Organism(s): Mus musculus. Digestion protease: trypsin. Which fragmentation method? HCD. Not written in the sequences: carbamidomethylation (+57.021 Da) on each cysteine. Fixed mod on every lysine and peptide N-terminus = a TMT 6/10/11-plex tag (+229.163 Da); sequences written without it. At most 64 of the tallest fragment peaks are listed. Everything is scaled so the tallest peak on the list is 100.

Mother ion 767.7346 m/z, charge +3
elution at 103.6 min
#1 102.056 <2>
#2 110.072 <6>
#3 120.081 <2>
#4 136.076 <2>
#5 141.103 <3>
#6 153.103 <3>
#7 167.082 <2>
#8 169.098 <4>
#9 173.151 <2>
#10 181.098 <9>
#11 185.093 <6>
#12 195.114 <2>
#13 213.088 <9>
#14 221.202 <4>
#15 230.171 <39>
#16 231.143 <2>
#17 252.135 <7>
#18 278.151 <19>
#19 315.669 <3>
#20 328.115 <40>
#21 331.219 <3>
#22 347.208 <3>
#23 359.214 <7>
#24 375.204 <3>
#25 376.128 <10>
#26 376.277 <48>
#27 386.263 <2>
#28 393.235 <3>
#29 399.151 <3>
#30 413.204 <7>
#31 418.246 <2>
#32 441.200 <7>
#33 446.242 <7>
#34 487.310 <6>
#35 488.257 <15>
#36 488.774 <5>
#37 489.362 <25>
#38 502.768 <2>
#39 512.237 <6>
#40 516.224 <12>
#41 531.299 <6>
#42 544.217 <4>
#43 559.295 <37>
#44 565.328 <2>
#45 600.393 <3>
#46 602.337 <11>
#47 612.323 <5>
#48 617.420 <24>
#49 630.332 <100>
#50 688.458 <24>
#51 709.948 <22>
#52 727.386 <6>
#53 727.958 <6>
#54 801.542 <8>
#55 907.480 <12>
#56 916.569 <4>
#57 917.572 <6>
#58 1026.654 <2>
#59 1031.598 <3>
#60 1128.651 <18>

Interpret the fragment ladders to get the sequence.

Precursor record: m/z 767.7346 | charge 3+ | neutral mass 2300.182 Da.

Reading the y ions from the C-terminus, with water plus a proton (19.018) as the start:
y1 376.277: +357.259 = K(+229.16)
y2 489.362: +113.085 = L/I
y3 617.420: +128.058 = Q
y4 688.458: +71.038 = A
y5 801.542: +113.084 = L/I
y6 916.569: +115.027 = D
y7 1031.598: +115.029 = D
y8 1128.651: +97.053 = P
Subtracting the last y ion from MH+: 1172.54 = a gap, left open

b ladder, starting at 1.007 for a proton, read from the N-terminus:
b1 359.214: +358.207 = E with the terminal +229.16
b2 488.257: +129.043 = E
b3 559.295: +71.038 = A
b4 630.332: +71.037 = A
b5 727.386: +97.054 = P

Across the two ladders, b 727.386 to the complement of y 1128.651: 446.16 = a gap, left open

From these steps alone: EEAAP{446.16}PDDLAQLK. Each L may be isoleucine.

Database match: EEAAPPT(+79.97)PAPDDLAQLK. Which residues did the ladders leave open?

446.16: PT(+79.97)PA, 446.157 by calculation
The whole peptide comes to 2300.171 Da, against 2300.182 measured.

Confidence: 0.99
Peak annotations: imm. E = 102.056; AP-CO internal = 141.103; AP internal = 169.098; PD-CO internal = 185.093; PP internal = 195.114; PD internal = 213.088; cleaved tag = 230.171; PDD internal = 328.115; a1+ = 331.219; b1+ = 359.214; PPT(+79.97) internal = 376.128; y1+ = 376.277; APDD internal = 399.151; PDDL internal = 441.200; b2+ = 488.257; y2+ = 489.362; PDDLA internal = 512.237; a3+ = 531.299; PPT(+79.97)PA internal = 544.217; b3+ = 559.295; y3-NH3+ = 600.393; a4+ = 602.337; b4-H2O+ = 612.323; y3+ = 617.420; b4+ = 630.332; y4+ = 688.458; b5+ = 727.386; y5+ = 801.542; y15++ = 907.480; y6+ = 916.569; y7+ = 1031.598; y8+ = 1128.651